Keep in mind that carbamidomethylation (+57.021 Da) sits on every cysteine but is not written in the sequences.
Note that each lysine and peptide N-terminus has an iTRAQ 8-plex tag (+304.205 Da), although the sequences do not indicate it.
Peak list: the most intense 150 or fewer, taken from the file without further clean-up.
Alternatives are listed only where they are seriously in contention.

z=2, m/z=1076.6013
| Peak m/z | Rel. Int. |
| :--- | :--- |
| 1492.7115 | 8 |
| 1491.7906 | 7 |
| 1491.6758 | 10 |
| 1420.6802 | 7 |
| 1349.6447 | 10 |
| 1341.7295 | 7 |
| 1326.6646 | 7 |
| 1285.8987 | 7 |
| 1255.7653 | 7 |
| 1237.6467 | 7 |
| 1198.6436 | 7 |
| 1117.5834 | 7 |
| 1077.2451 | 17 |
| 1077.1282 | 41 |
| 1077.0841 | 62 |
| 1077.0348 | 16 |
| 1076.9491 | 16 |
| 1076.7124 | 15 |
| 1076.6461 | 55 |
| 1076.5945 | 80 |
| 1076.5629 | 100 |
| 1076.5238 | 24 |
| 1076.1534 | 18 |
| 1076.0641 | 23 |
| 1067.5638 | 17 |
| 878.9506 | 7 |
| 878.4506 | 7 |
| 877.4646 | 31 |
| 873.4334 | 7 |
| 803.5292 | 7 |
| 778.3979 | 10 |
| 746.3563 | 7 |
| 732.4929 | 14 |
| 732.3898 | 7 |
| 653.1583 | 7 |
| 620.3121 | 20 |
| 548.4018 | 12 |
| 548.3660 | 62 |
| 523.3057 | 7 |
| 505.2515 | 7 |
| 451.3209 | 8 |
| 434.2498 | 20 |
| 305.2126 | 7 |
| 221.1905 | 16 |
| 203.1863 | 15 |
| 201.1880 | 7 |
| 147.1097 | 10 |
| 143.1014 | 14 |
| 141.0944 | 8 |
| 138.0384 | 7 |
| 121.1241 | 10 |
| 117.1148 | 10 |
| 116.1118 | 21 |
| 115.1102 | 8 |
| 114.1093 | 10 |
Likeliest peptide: EADSAVSQQEAALPK
Match confidence: very high
Mods: only the fixed ones
Elemental formula: C78[13C]14H154N24[15N]2O32
Monoisotopic mass: 2151.1633 Da
Error: +11.5 ppm
Matched intensity: 36%
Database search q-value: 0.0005
Residues whose order the peaks leave open: A2-D3, S4-A5, S7-E10, A12-L13
Assignments: 1076.59 prec 2+ | 548.37 y2 | 877.46 b6 | 116.11 tag reporter | 434.25 b1 | 620.31 b3 | 1067.56 prec-H2O 2+ | 732.49 y4 | 114.11 tag reporter | 117.11 tag reporter | 778.40 b5 | 1349.64 b10 | 115.11 tag reporter | 451.32 y1 | 305.21 intact tag | 803.53 y5 | 1420.68 b11

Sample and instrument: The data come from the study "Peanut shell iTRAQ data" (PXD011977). Biological source: Arachis hypogaea. Recorded for this sample: run type: fraction series; material: shell; extract: high-pH reversed-phase peptide fraction; itraq channels: mixed treatment conditions. Enzymatic digestion was performed using trypsin. The measurements were made on TripleTOF 5600.